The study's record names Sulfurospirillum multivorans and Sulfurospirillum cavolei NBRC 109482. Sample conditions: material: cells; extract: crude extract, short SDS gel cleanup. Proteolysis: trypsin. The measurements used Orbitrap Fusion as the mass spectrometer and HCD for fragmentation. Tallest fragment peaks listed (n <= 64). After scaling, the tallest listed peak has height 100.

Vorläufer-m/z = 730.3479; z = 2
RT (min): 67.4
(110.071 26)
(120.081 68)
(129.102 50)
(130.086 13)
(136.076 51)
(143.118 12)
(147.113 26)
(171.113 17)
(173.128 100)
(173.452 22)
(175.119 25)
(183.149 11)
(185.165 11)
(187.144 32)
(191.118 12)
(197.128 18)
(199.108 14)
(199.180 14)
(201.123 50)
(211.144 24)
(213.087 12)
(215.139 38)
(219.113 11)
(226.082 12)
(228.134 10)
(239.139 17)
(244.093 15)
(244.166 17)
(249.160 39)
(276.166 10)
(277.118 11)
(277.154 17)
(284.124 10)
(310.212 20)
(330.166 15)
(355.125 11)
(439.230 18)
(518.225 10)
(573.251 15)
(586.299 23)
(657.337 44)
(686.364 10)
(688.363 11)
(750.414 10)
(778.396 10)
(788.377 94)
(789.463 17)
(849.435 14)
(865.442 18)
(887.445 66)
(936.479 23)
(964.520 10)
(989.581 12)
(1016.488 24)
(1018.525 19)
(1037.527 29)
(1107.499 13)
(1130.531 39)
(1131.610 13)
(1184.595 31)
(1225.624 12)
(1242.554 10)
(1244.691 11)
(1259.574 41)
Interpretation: SIENEVMAFYTR
Match confidence: confident, 99%
Calculated monoisotopic mass: 1458.6813 Da
Precursor error: -0.0 ppm
Matched intensity: 49%
Bonds covered: 10 of 11
Protein match: Multifunctional fusion protein (nadD, A0AA86AJS3)
Protein's organism: Sulfurospirillum multivorans
Order not fixed by the main ion series: S1-I2
Fragment ions: 175.119 y1, 276.166 y2, 439.230 y3, 586.299 y4, 657.337 y5, 788.377 y6, 887.445 y7, 1016.488 y8, 1130.531 y9, 1259.574 y10, 201.123 b2, 330.166 b3, 573.251 b5, 1242.554 y10-NH3, 173.128 a2, 191.118 int. AF-CO, 219.113 int. AF, 226.082 int. EN-H2O, 244.093 int. EN, 120.081 immonium F, 136.076 immonium Y